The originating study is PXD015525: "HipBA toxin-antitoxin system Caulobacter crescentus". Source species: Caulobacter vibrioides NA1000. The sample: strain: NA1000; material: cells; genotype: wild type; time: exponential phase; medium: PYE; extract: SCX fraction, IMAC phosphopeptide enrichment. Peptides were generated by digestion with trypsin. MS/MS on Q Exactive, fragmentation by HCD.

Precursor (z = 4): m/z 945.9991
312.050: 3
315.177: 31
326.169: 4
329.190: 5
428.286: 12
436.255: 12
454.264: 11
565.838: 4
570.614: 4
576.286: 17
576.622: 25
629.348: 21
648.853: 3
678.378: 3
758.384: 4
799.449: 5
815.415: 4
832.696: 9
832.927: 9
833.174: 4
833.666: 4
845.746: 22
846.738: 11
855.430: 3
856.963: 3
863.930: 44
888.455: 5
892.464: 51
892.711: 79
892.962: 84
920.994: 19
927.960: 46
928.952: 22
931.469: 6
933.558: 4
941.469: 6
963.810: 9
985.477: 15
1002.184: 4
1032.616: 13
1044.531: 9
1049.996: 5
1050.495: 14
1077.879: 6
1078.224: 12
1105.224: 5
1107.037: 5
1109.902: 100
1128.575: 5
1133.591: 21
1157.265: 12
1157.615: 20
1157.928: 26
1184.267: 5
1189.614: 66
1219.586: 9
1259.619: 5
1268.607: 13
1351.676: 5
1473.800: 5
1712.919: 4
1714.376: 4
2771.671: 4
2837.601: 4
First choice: TLPAAPVEIVRVPPEIEDGAPNGYAQAPALDGSRPGR, 0.90
Mods: none | Elemental formula: C166H266N48O53 | Theoretical neutral mass: 3779.9595 Da | Precursor error: +2.1 ppm | Share of listed intensity explained: 71% | Bonds covered: 15 of 36 | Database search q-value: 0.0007 | Taxon: Caulobacter vibrioides | Observed mass: 3779.967 Da | Order not fixed by the main ion series: T1-L2, P6-V7, E8-I9, V10-V12, P14-I16, G19-A20, G23-D31, G32-R34, P35-R37
Ion assignments:
312.050: 3 none
315.177: 31 y6 2+
326.169: 4 int(PVE)
329.190: 5 y3
428.286: 12 none
436.255: 12 b5-H2O
454.264: 11 b5
565.838: 4 b11-NH3 2+
570.614: 4 none
576.286: 17 y17 3+
576.622: 25 y17 3+ isotope
629.348: 21 y6
648.853: 3 none
678.378: 3 none
758.384: 4 y15 2+
799.449: 5 none
815.415: 4 y16 2+
832.696: 9 none
832.927: 9 none
833.174: 4 none
833.666: 4 none
845.746: 22 y25 3+
846.738: 11 none
855.430: 3 y17-NH3 2+
856.963: 3 none
863.930: 44 y17 2+
888.455: 5 none
892.464: 51 y35 4+
892.711: 79 y35 4+ isotope
892.962: 84 y35 4+ 2nd isotope
920.994: 19 none
927.960: 46 y19 2+
928.952: 22 none
931.469: 6 none
933.558: 4 none
941.469: 6 none
963.810: 9 y28 3+
985.477: 15 y20 2+
1002.184: 4 none
1032.616: 13 none
1044.531: 9 y30 3+
1049.996: 5 y21 2+
1050.495: 14 none
1077.879: 6 none
1078.224: 12 none
1105.224: 5 none
1107.037: 5 none
1109.902: 100 y32 3+
1128.575: 5 none
1133.591: 21 b22 2+
1157.265: 12 y34 3+
1157.615: 20 none
1157.928: 26 none
1184.267: 5 none
1189.614: 66 y35 3+
1219.586: 9 y24 2+
1259.619: 5 none
1268.607: 13 none
1351.676: 5 none
1473.800: 5 none
1712.919: 4 none
1714.376: 4 none
2771.671: 4 none
2837.601: 4 none